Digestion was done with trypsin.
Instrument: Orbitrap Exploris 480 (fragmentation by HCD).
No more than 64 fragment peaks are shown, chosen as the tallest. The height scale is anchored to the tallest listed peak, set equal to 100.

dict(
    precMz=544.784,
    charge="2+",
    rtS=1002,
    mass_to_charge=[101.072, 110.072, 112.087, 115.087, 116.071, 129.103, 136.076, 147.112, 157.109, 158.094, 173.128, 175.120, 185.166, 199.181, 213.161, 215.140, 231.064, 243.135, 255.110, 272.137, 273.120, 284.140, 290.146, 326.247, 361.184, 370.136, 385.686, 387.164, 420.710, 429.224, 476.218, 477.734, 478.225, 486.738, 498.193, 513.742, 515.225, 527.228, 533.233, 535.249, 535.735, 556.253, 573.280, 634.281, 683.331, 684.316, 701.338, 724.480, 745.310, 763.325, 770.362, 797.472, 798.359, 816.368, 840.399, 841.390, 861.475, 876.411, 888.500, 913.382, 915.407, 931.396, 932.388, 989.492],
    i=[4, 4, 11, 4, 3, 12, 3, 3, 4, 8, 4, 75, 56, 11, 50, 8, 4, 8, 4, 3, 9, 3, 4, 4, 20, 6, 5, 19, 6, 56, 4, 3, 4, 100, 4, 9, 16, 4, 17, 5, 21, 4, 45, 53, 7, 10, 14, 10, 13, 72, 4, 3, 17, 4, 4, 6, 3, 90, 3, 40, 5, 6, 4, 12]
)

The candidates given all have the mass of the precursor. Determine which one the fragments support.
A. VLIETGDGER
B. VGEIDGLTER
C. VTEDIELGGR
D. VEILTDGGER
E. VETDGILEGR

VLIETGDGER, candidate A. The counts of b and y ions that match are 9 for A, 2 for B, 2 for C, 5 for D and 3 for E.

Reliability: very high
Peak assignments:
- immonium R-NH3, 112.09
- y1-H2O, 157.11
- y1-NH3, 158.09
- y1, 175.12
- a2, 185.17
- b2, 213.16
- int. IE-CO, 215.14
- int. IE, 243.14
- b3, 326.25
- y3, 361.18
- y9-NH3(2+), 486.74
- y5-H2O, 515.23
- y5, 533.23
- y6, 634.28
- y7-H2O, 745.31
- y7, 763.33
- y8, 876.41
- y9, 989.49